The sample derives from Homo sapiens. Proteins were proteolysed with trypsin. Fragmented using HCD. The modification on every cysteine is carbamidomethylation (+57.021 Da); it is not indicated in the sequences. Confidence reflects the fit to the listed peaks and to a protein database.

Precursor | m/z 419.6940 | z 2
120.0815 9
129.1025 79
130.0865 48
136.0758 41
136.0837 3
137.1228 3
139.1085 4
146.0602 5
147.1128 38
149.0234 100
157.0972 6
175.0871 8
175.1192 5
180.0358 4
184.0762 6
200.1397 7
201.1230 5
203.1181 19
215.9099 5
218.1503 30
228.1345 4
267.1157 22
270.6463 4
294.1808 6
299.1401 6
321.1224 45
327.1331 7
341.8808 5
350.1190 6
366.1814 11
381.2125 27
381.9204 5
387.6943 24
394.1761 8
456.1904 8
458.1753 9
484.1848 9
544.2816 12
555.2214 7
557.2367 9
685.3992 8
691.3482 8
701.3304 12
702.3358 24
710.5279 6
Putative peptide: M(+15.99)FYYAK 99%
Molecular formula: C41H55N7O10S; Theoretical neutral mass: 837.3731 Da; Error: +0.4 ppm; Share of listed intensity explained: 52%; Protein: N-arachidonyl glycine receptor (GPR18, Q14330); Protein positions: 79-84; Taxon: Homo sapiens; Measured neutral mass: 837.373 Da; Residues the ladder does not order: none
Ion assignments: {"120.0815": "immonium F", "129.1025": "y1-H2O", "130.0865": "y1-NH3", "136.0758": "immonium Y", "147.1128": "y1", "200.1397": "y2-H2O", "201.1230": "y2-NH3", "218.1503": "y2", "267.1157": "a2", "381.2125": "y3", "387.6943": "prec-CH4SO++", "394.1761": "b3-CH4SO", "458.1753": "b3", "544.2816": "y4", "557.2367": "b4-CH4SO", "691.3482": "y5"}